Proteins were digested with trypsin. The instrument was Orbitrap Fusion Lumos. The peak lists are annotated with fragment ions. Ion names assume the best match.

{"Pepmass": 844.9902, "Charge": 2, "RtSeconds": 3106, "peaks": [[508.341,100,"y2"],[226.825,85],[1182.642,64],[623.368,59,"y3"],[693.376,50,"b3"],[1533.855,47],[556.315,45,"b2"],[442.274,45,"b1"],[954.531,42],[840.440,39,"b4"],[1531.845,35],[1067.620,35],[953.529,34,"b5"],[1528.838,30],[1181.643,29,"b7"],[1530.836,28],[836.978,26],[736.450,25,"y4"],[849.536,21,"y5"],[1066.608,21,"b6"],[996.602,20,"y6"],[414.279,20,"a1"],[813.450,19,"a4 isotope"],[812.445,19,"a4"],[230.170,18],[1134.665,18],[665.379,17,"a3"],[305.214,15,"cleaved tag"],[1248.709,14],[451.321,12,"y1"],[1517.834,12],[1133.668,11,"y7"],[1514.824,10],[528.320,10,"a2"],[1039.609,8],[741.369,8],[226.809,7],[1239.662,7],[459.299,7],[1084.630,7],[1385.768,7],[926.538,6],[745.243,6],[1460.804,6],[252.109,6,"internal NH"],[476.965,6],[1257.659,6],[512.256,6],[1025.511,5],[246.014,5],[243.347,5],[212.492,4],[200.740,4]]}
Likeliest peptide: (+304.21)-HNHFLLN(+0.98)GK(+304.21) (0.99)
PTMs: a TMTpro tag on the N-terminus, deamidation on N7 and a TMTpro tag on K9; Calculated monoisotopic mass: 1687.9655 Da; Bond coverage: 8 of 8; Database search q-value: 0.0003; Residues the ladder does not order: none